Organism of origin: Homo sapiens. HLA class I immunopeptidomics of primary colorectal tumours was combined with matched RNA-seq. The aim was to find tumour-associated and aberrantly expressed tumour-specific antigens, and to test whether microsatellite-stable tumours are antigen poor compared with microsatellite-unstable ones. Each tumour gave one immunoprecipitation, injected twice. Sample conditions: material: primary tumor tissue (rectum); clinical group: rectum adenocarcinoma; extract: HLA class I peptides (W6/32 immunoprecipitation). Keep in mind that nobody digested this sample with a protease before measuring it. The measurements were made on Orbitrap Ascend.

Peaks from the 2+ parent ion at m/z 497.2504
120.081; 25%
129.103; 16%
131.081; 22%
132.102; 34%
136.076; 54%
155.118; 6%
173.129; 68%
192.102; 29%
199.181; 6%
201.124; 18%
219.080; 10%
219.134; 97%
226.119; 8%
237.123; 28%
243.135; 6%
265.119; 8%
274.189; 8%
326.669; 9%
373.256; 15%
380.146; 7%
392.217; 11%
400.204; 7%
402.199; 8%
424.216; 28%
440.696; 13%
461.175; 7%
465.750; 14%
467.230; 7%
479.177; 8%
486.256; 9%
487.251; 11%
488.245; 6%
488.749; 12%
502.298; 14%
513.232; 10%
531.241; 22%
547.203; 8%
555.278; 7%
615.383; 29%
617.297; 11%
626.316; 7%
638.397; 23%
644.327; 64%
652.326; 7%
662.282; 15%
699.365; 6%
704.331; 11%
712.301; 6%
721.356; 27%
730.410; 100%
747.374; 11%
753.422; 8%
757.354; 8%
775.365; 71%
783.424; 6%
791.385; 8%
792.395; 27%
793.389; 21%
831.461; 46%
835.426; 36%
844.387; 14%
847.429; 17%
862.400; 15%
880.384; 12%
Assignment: SADKEIMSL - 0.99
Modified residues: none | Molecular formula: C41H72N10O16S | Theoretical neutral mass: 992.4848 Da | Share of listed intensity explained: 35% | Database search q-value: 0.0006 | From protein: E3 ubiquitin-protein ligase TRAIP (TRAIP, Q9BWF2) | Residues: 259-267 | Species: Homo sapiens | Residues whose order the peaks leave open: S1-A2, D3-K4
Labelled peaks:
mz,ion
131.081,a(2)
132.102,y(1)
201.124,y(2)-H2O
219.134,y(2)
402.199,b(4)
486.256,int DKEI
488.245,prec-H2O^2
513.232,b(5)-H2O
531.241,b(5)
626.316,b(6)-H2O
644.327,b(6)
747.374,a(7)
757.354,b(7)-H2O
775.365,b(7)
835.426,y(7)
844.387,b(8)-H2O
862.400,b(8)